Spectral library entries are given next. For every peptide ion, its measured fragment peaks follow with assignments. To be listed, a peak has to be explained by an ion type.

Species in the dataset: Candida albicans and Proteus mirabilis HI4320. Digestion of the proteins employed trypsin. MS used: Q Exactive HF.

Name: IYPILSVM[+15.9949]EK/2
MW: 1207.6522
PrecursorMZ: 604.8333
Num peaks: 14
129.10 30 y1-H2O
130.09 18 y1-NH3
136.08 100 imm(Y)
147.11 21 y1
249.16 36 a2
258.15 13 y2-H2O
277.15 14 b2
359.19 9 y3-CH4SO
423.19 15 y3
522.26 12 y4
545.30 18 y5-CH4SO
609.29 23 y5
722.38 32 y6
868.51 19 y8-CH4SO
Certainty: very high, 99%

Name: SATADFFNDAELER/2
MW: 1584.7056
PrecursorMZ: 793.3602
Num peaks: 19
120.08 98 imm(F)
131.08 65 a2
145.10 41 internal AT-CO
155.08 21 internal AT-H2O
159.08 72 b2
173.09 40 internal AT
175.12 100 y1
242.11 74 b3-H2O
260.12 34 b3
288.12 71 internal TAD
304.16 27 y2
417.24 32 y3
617.33 83 y5
732.34 24 y6
846.39 55 y7
993.46 81 y8
1140.52 35 y9
1141.52 44 y9 M+1
1255.55 45 y10
Certainty: very high, 99%